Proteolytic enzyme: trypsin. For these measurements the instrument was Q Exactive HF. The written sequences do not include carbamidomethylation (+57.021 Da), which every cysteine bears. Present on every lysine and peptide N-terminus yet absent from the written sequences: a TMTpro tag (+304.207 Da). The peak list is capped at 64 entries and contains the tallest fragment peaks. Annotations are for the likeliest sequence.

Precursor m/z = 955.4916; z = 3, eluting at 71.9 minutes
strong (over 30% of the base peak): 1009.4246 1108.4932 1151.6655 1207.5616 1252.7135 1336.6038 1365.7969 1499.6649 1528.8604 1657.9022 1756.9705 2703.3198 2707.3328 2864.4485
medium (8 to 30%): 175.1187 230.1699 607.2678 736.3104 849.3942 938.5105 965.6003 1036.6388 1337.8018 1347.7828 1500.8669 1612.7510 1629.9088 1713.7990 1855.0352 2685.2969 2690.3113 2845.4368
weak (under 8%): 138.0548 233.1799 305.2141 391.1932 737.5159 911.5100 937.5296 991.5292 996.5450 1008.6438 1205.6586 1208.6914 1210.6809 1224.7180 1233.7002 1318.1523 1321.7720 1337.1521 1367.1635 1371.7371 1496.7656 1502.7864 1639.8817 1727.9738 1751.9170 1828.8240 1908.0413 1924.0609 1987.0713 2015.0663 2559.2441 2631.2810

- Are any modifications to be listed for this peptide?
  Modifications to report: none.

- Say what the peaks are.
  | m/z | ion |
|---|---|
| 175.1187 | y1+ +R |
| 391.1932 | y3+ +SE |
| 607.2678 | y5+ +SE |
| 736.3104 | y6+ +E |
| 849.3942 | y7+ +L |
| 1009.4246 | y8+ +C |
| 1108.4932 | y9+ +V |
| 1207.5616 | y10+ +V |
| 1336.6038 | y11+ +E |
| 1499.6649 | y12+ +Y |
| 1612.7510 | y13+ +L |
| 1713.7990 | y14+ +T |
| 1828.8240 | y15+ +D |
| 737.5159 | b1+ +K |
| 965.6003 | b3+ +NN |
| 1036.6388 | b4+ +A |
| 1151.6655 | b5+ +D |
| 1252.7135 | b6+ +T |
| 1365.7969 | b7+ +L |
| 1528.8604 | b8+ +Y |
| 1657.9022 | b9+ +E |
| 1756.9705 | b10+ +V |
| 1347.7828 | b7-H2O+ |
| 1639.8817 | b9-H2O+ |
| 1337.1521 | b18-NH3++ |
| 1008.6438 | a4+ |
| 1224.7180 | a6+ |
| 1337.8018 | a7+ |
| 1500.8669 | a8+ |
| 1629.9088 | a9+ |
| 2864.4485 | precursor+ |
| 305.2141 | intact tag |

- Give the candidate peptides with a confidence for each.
  KNNADTLYEVVCLESESER
Estimated confidence: 99%
Other possibilities: none in contention

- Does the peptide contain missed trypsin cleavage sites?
  Missed after K1; count 1.

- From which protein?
  RAB GTPase activating protein 1 (Rabgap1, D3ZX42), residues 461 to 479; number of other genes with the same peptide: 1.

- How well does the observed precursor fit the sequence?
  Calculation gives m/z 955.4912, hence an error of +0.4 ppm.